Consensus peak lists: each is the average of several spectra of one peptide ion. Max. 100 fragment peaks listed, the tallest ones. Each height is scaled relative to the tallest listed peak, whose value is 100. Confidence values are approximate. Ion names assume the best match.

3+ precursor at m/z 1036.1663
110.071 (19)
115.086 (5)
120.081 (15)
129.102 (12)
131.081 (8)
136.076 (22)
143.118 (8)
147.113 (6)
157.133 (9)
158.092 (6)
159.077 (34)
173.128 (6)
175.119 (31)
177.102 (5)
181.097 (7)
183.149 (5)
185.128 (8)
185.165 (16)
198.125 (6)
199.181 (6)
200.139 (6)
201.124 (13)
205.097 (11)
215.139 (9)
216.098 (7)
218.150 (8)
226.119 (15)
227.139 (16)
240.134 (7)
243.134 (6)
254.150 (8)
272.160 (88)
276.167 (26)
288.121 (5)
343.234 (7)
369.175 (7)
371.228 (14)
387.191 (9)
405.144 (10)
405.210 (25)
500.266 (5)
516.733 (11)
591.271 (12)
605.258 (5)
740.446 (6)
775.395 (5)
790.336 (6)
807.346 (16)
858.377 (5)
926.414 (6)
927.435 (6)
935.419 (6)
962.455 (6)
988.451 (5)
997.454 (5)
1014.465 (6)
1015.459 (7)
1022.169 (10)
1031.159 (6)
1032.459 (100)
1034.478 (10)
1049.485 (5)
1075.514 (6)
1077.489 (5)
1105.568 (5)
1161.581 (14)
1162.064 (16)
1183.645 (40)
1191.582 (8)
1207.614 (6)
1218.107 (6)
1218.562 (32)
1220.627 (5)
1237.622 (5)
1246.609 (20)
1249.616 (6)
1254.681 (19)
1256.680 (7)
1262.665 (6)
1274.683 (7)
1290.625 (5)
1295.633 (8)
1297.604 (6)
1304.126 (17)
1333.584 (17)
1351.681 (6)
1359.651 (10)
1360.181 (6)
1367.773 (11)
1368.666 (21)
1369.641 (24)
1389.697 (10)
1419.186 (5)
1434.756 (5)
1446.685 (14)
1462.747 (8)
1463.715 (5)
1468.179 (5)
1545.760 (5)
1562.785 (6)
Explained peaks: a2+ = 157.133, y1-NH3+ = 158.092, y1+ = 175.119, b2+ = 185.128, internal ATV-H2O = 254.150, internal ATV = 272.160, y2+ = 276.167, internal SEA = 288.121, y3+ = 405.210, y9++ = 516.733, y5+ = 591.271, b7-NH3+ = 790.336, b7+ = 807.346, y9+ = 1032.459, y11+ = 1218.562, y12+ = 1333.584, y13+ = 1446.685
Leading candidate: ALVENS[Sulfo]IATVQAGAGVVLDSVPQSEADETR
Probability: 90%
Could also be: none
Chemical formula: C127H212N36O52S
Calculated monoisotopic mass: 3105.4772 Da
Share of listed intensity explained: 35%
Backbone bonds with an ion: 10 of 29
Stretches of unproven order: A1-L2, V3-I7, A8-V17, S20-V21, P22-E25, A26-D27

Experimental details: This sample is of Escherichia coli origin. Ion dissociation was performed by HCD.